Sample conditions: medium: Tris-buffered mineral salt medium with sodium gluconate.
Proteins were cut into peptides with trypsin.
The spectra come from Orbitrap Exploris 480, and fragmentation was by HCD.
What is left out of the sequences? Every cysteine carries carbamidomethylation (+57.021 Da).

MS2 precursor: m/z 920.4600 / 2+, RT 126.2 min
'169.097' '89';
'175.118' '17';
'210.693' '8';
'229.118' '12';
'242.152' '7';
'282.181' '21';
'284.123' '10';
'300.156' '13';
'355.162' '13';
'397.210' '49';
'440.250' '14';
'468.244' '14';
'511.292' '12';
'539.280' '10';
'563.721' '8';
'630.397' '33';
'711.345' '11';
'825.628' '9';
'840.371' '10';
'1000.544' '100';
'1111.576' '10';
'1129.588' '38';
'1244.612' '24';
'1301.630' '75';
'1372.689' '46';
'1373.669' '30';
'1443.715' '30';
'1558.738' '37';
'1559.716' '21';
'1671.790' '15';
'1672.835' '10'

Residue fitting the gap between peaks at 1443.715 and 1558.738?
The residue mass of aspartate (D) is 115.027, which matches the gap of 115.023.

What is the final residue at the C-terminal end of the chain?
It is arginine (R).

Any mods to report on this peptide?
No reportable modification.

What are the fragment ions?
y1 at 175.118 | y5 at 630.397 | y9 at 1000.544 | y10 at 1129.588 | y11 at 1244.612 | y12 at 1301.630 | y13 at 1372.689 | y14 at 1443.715 | y15 at 1558.738 | y16 at 1671.790 | b2 at 169.097 | b3 at 282.181 | b4 at 397.210 | b5 at 468.244 | b6 at 539.280 | b9 at 840.371 | y10-H2O at 1111.576 | a5 at 440.250 | internal ID at 229.118 | internal AID at 300.156

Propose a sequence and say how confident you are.
1. PAIDAAGDEPSADLLTQR [99%]

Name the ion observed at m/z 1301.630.
At m/z 1301.630: y12, corresponding to the last 12 residues (GDEPSADLLTQR), charge 1+.

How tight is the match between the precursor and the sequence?
Taking 920.4578 as the calculated m/z, the error equals +2.4 ppm.

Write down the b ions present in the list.
b2, b3, b4, b5, b6 and b9.